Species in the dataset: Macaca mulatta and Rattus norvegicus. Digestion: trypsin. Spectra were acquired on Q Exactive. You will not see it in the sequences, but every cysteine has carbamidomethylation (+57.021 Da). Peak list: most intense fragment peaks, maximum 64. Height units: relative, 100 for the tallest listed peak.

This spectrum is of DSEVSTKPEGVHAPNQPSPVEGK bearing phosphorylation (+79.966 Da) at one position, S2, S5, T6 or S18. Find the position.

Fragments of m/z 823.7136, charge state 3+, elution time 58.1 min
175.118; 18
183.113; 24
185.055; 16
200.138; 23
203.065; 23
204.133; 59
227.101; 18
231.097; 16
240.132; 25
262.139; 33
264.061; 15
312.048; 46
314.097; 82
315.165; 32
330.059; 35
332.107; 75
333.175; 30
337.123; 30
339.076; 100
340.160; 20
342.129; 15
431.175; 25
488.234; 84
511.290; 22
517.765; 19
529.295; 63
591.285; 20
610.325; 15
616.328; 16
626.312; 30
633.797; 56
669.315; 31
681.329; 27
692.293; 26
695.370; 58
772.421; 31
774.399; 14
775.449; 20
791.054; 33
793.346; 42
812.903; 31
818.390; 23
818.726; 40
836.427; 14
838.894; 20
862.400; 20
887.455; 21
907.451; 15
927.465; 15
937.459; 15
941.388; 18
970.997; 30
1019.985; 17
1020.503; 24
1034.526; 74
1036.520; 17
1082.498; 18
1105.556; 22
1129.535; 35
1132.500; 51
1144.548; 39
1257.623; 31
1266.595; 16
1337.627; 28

The modified site is S18, giving DSEVSTKPEGVHAPNQPS(+79.97)PVEGK. The observation of b(12)++ at 633.797, y(7) at 793.346 and y(10) at 1132.500 is consistent with S18 and inconsistent with T6. b(12)++ at 633.797, y(7) at 793.346 and y(10) at 1132.500: consistent with S18, not with S5. What is seen for b(3) at 332.107, b(12)++ at 633.797 and y(10) at 1132.500 fits S18 and does not fit S2.

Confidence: 0.99
Fragment annotation: 314.10 b(3)-H2O; 332.11 b(3); 1034.53 y(10)-H3PO4; 529.30 y(5); 204.13 y(2); 695.37 y(7)-H3PO4; 633.80 b(12)++; 1132.50 y(10); 793.35 y(7); 1129.54 b(11); 791.05 parent-H3PO4+++; 315.17 y(3)-H2O; 812.90 y(16)-H3PO4++; 669.32 b(13)++; 333.18 y(3); 971.00 y(19)-H3PO4++; 1337.63 b(13); 431.18 b(4); 203.07 b(2); 1105.56 y(11)-H3PO4; 511.29 y(5)-H2O; 340.16 PNQ internal; 838.89 b(16)++; 591.29 PEGVHA internal; 517.77 y(10)-H3PO4++; 227.10 PE internal; 1019.99 y(19)++; 1266.60 b(12); 185.06 b(2)-H2O
Probably mixed in: QVEKNDEDQKIEQDGVKPEDK (3+), giving 262.14 y(2); 488.23 y(4); 616.33 y(5); 772.42 y(7); 1144.55 y(10); 1257.62 y(11)